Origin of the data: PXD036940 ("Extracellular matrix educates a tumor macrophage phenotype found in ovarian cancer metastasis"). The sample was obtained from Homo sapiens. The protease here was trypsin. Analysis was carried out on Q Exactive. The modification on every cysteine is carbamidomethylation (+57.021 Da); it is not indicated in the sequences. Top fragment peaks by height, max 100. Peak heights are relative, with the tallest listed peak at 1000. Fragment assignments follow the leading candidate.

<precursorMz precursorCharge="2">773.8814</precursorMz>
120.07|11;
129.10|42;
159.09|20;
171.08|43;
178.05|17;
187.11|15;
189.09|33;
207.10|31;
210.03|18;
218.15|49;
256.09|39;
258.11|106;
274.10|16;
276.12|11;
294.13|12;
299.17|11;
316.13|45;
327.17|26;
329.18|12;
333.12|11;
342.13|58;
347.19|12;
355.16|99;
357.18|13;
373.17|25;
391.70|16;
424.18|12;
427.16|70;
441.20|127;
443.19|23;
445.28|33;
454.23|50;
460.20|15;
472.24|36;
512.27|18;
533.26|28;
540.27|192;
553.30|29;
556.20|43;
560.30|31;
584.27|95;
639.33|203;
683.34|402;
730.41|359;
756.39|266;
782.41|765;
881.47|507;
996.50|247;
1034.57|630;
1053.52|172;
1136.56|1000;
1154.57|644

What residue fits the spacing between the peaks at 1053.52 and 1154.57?
The interval measures 101.05 and matches threonine (T), residue mass 101.05.

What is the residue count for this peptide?
16 amino acid residues.

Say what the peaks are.
120.07: y1 +T, 207.10: y2 +S, 294.13: y3 +S, 584.27: b6, 683.34: b7 +V, 782.41: b8 +V, 391.70: b8²⁺, 881.47: b9 +V, 996.50: b10 +D, 1053.52: b11 +G, 1154.57: b12 +T, 189.09: y2-H2O, 276.12: y3-H2O, 1136.56: b12-H2O, 187.11: internal-VS, 256.09: internal-DGT-H2O, 274.10: internal-DGT, 342.13: internal-PDE, 373.17: internal-VDGT, 441.20: internal-PDEV, 540.27: internal-PDEVV

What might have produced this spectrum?
GGKPDEVVVDGTVSST (prob. 99%)

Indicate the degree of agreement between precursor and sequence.
The m/z should be 773.8834 in theory, so the error is -2.6 ppm.

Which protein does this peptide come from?
Collagen alpha-1(XIV) chain (COL14A1, Q05707), residues 392 to 407.